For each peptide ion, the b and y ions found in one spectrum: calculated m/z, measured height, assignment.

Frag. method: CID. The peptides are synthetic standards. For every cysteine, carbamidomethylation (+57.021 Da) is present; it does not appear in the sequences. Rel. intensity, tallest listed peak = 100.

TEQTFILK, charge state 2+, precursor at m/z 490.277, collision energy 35
147.113 4 y1
231.098 42 b2
260.197 6 y2
260.678 2 y4++
359.156 6 b3
373.281 5 y3
375.231 5 y6++
439.753 3 y7++
460.204 5 b4
520.349 6 y4
607.272 2 b5
621.397 19 y5
720.356 5 b6
749.456 100 y6
833.440 5 b7
878.498 2 y7

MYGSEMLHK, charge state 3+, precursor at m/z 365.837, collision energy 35
147.113 2 y1
264.652 6 y4++
284.172 2 y2
295.111 8 b2
372.689 1 y6++
397.256 3 y3
401.200 54 y7++
482.731 100 y8++
528.296 2 y4
568.207 2 b5

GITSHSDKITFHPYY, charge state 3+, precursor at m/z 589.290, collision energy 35
171.113 2 b2
182.081 4 y1
272.160 3 b3
345.145 8 y2
413.706 3 b8++
414.190 4 y6++
442.197 59 y3
470.248 20 b9++
470.732 17 y7++
496.251 4 b5
520.772 17 b10++
534.779 14 y8++
579.256 6 y4
594.306 1 b11++
635.809 4 y10++
662.836 91 b12++
698.310 11 b7
704.338 17 y11++
711.362 7 b13++
726.325 20 y5
747.854 19 y12++
792.894 48 b14++
798.378 100 y13++
826.405 19 b8
827.372 44 y6
939.489 1 b9
940.456 9 y7